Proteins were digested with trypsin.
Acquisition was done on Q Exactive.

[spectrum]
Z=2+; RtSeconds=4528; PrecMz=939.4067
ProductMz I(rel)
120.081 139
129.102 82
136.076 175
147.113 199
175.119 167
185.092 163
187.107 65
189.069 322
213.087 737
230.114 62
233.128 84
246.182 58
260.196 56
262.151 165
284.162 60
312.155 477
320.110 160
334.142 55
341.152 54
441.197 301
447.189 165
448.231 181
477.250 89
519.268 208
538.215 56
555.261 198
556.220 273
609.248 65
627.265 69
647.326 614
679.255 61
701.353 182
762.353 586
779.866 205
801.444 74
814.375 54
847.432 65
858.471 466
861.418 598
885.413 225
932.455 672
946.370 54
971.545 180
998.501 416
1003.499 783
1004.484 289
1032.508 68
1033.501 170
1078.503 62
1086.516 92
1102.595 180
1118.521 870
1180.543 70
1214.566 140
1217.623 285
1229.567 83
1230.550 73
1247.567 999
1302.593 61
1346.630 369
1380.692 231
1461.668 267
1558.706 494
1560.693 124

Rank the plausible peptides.
MGMPDVEDAAVDQAWSR, highly likely, 90%

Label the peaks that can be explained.
y1 at 175.119 | PD-CO internal at 185.092 | b2 at 189.069 | PD internal at 213.087 | y2 at 262.151 | PDV internal at 312.155 | b3 at 320.110 | PDVE internal at 441.197 | y3 at 448.231 | y4 at 519.268 | PDVEDA internal at 627.265 | y5 at 647.326 | y6 at 762.353 | y14++ at 779.866 | y7 at 861.418 | y8 at 932.455 | b9 at 946.370 | y9 at 1003.499 | y10 at 1118.521 | y11-H2O at 1229.567 | y11-NH3 at 1230.550 | y11 at 1247.567 | y12 at 1346.630 | y13 at 1461.668 | y14 at 1558.706

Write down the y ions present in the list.
y1, y2, y3, y4, y5, y6, y7, y8, y9, y10, y11, y12, y13 and y14.

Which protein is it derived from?
Dienelactone hydrolase domain-containing protein (A0A3Q7GH68), residues 90 to 106.

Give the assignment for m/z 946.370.
Identity of m/z 946.370: b9 - the first 9 residues (MGMPDVEDA), charge 1+.